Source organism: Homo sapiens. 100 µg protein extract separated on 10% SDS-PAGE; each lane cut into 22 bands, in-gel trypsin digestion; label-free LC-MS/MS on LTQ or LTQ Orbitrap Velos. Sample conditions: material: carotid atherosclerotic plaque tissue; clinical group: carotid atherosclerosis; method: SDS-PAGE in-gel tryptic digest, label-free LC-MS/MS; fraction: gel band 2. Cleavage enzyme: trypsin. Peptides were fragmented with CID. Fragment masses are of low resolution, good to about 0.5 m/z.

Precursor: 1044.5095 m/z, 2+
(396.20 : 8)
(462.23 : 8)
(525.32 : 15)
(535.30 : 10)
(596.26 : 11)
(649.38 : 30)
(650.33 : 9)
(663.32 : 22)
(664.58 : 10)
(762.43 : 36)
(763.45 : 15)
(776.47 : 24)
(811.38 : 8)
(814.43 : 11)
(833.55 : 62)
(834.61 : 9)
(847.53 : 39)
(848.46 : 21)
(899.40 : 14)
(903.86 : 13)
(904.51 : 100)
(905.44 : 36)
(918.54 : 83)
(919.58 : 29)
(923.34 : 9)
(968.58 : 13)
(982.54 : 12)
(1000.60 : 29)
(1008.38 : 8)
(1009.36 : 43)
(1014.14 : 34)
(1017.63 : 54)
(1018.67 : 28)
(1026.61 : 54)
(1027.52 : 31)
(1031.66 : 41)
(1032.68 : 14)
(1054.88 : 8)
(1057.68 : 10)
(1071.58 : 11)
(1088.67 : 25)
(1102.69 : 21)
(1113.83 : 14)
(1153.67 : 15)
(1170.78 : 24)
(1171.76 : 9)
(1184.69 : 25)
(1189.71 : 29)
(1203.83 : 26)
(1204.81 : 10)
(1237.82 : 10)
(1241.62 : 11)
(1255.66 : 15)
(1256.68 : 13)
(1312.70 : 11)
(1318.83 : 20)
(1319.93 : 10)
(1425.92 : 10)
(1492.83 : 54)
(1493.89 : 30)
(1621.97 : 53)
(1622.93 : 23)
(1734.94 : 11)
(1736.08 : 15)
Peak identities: 535.30 [y4+] | 596.26 [b6+] | 649.38 [y5+] | 650.33 [y5+ 13C] | 762.43 [y6+] | 763.45 [y6+ 13C] | 811.38 [y14++] | 833.55 [y7+] | 834.61 [y7+ 13C] | 899.40 [b8+] | 904.51 [y8+] | 905.44 [y8+ 13C] | 982.54 [b9-H2O+] | 1000.60 [b9+ or y9-NH3+] | 1009.36 [y18++] | 1017.63 [y9+] | 1018.67 [y9+ 13C] | 1071.58 [b10+] | 1088.67 [y10+] | 1184.69 [b11+] | 1189.71 [y11+] | 1255.66 [b12+] | 1256.68 [b12+ 13C] | 1318.83 [y12+] | 1319.93 [y12+ 13C] | 1492.83 [y13+] | 1493.89 [y13+ 13C] | 1621.97 [y14+] | 1622.93 [y14+ 13C] | 1734.94 [y15+]
Leading candidate: APGQLEC(+71.04)ETAIAALNSC(+57.02)LR
Probability: 0.90
Could also be: nothing close
Modified residues: propionamide on C7 and carbamidomethylation on C17; Molecular formula: C86H146N26O30S2; Error: -4.6 ppm; Share of listed intensity explained: 55%; Bond coverage: 13 of 18; Organism: Homo sapiens; Precursor neutral mass: 2087.004 Da; Order not shown by the fragments: P2-Q4, S16-R19